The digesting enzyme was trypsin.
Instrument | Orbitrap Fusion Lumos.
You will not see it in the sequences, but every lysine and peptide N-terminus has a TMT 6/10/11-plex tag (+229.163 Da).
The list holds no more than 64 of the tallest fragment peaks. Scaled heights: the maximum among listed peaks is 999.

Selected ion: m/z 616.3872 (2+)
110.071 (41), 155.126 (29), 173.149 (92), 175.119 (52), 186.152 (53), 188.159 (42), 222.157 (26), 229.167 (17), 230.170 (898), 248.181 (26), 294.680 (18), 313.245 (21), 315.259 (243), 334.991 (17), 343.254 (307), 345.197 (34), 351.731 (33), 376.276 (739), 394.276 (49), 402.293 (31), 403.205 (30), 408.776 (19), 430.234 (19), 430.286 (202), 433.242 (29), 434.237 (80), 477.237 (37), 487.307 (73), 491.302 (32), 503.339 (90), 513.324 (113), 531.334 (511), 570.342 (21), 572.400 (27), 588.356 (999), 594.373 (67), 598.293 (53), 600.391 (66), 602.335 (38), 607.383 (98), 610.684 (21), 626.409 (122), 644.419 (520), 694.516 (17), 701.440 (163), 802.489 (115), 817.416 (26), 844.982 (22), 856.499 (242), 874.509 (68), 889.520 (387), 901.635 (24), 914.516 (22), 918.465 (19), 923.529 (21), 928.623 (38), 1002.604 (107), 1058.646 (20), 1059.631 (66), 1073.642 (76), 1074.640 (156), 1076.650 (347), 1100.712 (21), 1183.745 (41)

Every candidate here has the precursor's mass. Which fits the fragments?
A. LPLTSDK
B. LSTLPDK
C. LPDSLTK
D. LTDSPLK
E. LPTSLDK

B (LSTLPDK). Matched b and y ions stand at 5 for A, 11 for B, 4 for C, 4 for D and 5 for E.

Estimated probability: 99%
Interpreted peaks:
230.170: whole tag
315.259: a1
343.254: b1
376.276: y1
402.293: a2
430.286: b2
491.302: y2
503.339: a3
513.324: b3-H2O
531.334: b3
570.342: y3-H2O
588.356: y3
607.383: precursor-H2O(2+)
626.409: b4-H2O
644.419: b4
701.440: y4
802.489: y5
856.499: b6
889.520: y6